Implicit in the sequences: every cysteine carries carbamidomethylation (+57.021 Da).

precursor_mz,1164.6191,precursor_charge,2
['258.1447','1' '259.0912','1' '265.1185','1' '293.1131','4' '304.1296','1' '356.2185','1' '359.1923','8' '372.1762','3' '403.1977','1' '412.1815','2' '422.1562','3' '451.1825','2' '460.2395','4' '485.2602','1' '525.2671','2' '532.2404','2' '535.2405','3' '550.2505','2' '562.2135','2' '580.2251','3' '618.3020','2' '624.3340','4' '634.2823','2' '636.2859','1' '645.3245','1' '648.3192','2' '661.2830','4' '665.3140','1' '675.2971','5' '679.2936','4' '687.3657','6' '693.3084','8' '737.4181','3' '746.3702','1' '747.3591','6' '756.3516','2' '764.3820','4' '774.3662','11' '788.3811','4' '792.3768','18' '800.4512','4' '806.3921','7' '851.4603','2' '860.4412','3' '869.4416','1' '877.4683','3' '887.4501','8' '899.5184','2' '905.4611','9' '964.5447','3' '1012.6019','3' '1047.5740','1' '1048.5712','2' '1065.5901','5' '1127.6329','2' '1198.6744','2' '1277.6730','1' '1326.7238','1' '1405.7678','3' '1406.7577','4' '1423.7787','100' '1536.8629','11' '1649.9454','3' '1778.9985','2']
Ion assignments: 359.1923 y3 +PDK, 460.2395 y4 +T, 687.3657 y6 +NL, 800.4512 y7 +I, 899.5184 y8 +V, 1012.6019 y9 +L, 1127.6329 y10 +D, 1198.6744 y11 +A, 1326.7238 y12 +Q, 1423.7787 y13 +P, 1536.8629 y14 +I, 1649.9454 y15 +L, 1778.9985 y16 +E, 258.1447 b3 +VGT, 550.2505 b5 +YE, 679.2936 b6 +E, 792.3768 b7 +L, 905.4611 b8 +I, 1405.7678 y13-H2O, 1406.7577 y13-NH3, 403.1977 b4-H2O, 532.2404 b5-H2O, 661.2830 b6-H2O, 774.3662 b7-H2O, 887.4501 b8-H2O, 764.3820 a7, 877.4683 a8, 259.0912 int EE, 265.1185 int TY, 293.1131 int YE, 356.2185 int ELI, 372.1762 int EEL, 412.1815 int PQAD, 422.1562 int YEE, 451.1825 int GTYE, 485.2602 int EELI, 525.2671 int PQADL, 535.2405 int YEEL, 624.3340 int PQADLV
First choice: VGTYEELIPQADLVINLTPDK [almost certain, 99%]
Modifications: none | Elemental formula: C105H170N24O35 | Calculated mass: 2327.2260 Da | Precursor error: -1.0 ppm | Matched intensity: 78% | Cleavages seen: 14 of 20 | Species: Escherichia coli | Precursor neutral mass: 2327.224 Da

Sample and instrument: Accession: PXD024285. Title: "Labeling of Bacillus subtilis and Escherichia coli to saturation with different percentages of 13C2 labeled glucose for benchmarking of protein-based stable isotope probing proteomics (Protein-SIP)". Species listed for the study: Escherichia coli and Bacillus subtilis subsp. subtilis 6051-HGW. Recorded for this sample: strain: K12; material: cells; medium: M9 minimal medium with glucose; treatment: glucose-2-13C labeling; dose: 0% 13C2 glucose (natural abundance). Proteins were proteolysed with trypsin. Acquisition details: instrument Q Exactive Plus, fragmentation HCD.